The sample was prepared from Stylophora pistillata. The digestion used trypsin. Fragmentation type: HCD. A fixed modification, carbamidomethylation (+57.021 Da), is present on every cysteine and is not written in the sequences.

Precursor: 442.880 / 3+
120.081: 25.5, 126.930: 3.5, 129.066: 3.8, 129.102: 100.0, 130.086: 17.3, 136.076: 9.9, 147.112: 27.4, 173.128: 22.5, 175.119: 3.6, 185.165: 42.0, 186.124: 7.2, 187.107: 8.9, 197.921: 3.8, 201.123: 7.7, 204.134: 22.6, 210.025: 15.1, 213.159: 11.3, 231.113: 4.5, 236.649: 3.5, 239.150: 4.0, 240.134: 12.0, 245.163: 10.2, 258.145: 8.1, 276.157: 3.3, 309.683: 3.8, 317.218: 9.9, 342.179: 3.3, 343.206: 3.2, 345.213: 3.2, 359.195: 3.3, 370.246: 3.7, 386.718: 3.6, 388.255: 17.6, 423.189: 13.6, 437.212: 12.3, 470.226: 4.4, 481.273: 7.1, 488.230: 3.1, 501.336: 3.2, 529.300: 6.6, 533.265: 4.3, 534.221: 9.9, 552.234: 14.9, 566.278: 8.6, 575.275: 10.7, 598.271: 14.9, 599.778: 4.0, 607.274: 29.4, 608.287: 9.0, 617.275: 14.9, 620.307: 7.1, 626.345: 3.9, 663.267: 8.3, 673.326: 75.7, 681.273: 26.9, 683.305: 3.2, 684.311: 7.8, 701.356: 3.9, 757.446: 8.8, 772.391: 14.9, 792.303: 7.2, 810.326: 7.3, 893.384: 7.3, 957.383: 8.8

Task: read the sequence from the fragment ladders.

In neutral form, the 3+ precursor at m/z 442.880 has a mass of 1325.618 Da.

y series, C-terminal end first, starting from the mass of water plus a proton (19.018):
y1 147.112: +128.094 = K
y2 276.157: +129.045 = E
y3 423.189: +147.032 = M(+15.99)
y4 552.234: +129.045 = E
y5 681.273: +129.039 = E
y6 810.326: +129.053 = E
y7 957.383: +147.057 = F
Intact peptide (MH+) less the final y ion: 369.24 = residues left unassigned

Partial sequence: {369.24}FEEEM[+15.9949]EK.

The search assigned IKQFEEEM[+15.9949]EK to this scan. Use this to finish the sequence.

- IKQ: calculated 369.238, observed 369.24
The whole peptide comes to 1325.617 Da, against 1325.618 measured.

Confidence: 99%
Identified fragments: {"imm. F": 120.081, "y1-H2O": 129.102, "y1-NH3": 130.086, "y1": 147.112, "y2-H2O": 258.145, "y2": 276.157, "y3-CH4SO": 359.195, "b3": 370.246, "y3": 423.189, "precursor-NH3+++": 437.212, "y4-H2O": 534.221, "y4": 552.234, "y9-CH4SO++": 575.275, "y9-H2O++": 598.271, "y9++": 607.274, "y5-CH4SO": 617.275, "y5-H2O": 663.267, "y5": 681.273, "y6-H2O": 792.303, "y6": 810.326, "y7-CH4SO": 893.384, "y7": 957.383}